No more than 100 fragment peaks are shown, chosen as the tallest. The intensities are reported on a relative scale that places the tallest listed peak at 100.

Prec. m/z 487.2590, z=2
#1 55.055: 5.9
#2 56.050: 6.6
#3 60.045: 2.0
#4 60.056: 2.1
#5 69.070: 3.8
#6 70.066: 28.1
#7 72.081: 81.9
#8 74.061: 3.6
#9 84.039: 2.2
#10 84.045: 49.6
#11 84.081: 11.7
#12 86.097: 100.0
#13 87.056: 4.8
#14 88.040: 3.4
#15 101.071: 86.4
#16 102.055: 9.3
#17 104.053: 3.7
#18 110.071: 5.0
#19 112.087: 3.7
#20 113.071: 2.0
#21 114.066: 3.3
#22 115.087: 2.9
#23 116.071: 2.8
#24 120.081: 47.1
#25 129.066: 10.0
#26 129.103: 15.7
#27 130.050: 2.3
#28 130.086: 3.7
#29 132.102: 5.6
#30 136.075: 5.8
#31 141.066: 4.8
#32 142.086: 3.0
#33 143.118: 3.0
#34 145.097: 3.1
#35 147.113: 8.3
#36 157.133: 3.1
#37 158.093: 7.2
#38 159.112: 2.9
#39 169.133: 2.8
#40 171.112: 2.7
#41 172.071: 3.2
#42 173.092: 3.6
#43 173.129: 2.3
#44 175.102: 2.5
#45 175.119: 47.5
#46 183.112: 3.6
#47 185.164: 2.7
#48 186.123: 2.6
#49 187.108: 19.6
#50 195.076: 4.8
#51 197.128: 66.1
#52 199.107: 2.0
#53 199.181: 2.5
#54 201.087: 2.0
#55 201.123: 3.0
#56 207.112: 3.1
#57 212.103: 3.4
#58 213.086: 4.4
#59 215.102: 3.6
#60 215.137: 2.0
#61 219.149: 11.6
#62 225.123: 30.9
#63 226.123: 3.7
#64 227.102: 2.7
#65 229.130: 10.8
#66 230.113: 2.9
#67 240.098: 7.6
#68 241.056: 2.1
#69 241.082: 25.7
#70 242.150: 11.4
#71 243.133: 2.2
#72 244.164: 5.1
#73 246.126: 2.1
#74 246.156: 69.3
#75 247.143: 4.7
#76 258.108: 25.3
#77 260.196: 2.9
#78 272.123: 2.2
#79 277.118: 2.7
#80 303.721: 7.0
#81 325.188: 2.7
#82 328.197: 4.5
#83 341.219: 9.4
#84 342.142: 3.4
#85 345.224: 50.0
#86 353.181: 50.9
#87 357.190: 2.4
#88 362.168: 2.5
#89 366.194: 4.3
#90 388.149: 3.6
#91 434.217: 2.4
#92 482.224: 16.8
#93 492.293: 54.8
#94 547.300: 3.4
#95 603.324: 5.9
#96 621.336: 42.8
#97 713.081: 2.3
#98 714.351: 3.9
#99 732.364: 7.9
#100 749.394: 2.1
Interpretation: [-17.0265]-QLQEFVAR
Certainty: firm, 99%
PTMs: cyclisation to pyroglutamate on the N-terminus
Calculated mass: 972.5029 Da
Precursor error: +0.6 ppm
From protein: ABC transporter ATP-binding protein (FTRO_0020810, A0A3F3GZG7)
Species: Fructobacillus tropaeoli
Order taken from the database: Q1-L2
Peak annotations:
y1: 175.119
y2: 246.156
y3: 345.224
y4: 492.293
y5: 621.336
y6: 749.394
b2: 225.123
b3: 353.181
b4: 482.224
y1-NH3: 158.093
y2-NH3: 229.130
y3-NH3: 328.197
y5-H2O: 603.324
y6-NH3: 732.364
y6-H2O²⁺: 366.194
b2-H2O: 207.112
a1: 84.045
a2: 197.128
a3: 325.188
VA-CO internal: 143.118
VA internal: 171.112
FV-CO internal: 219.149
QE-CO internal: 230.113
QE-H2O internal: 240.098
LQ internal: 242.150
FV internal: 247.143
QE internal: 258.108
EF internal: 277.118
Imm-V: 72.081
Imm-L/I: 86.097
Imm-Q: 101.071
Imm-E: 102.055
Imm-R-NH3: 112.087
Imm-F: 120.081

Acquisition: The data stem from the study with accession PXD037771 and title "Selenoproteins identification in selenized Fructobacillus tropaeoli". Derived from Fructobacillus tropaeoli. Cell-free extract separated by SEC (Superdex 200) with ICP-MS detection of Se; main peak collected, reduced (DTT), alkylated (iodoacetamide), trypsin digested on filter; nanoLC C18 90 min gradient, Q Exactive HF MS/MS. Experimental condition: strain: CRL 2034; material: cell-free extract; medium: MRSf; time: 24 h growth; extract: size-exclusion chromatography selenium peak fraction, trypsin digest. Digestion protease: trypsin. Spectra were recorded on Q Exactive HF using HCD fragmentation.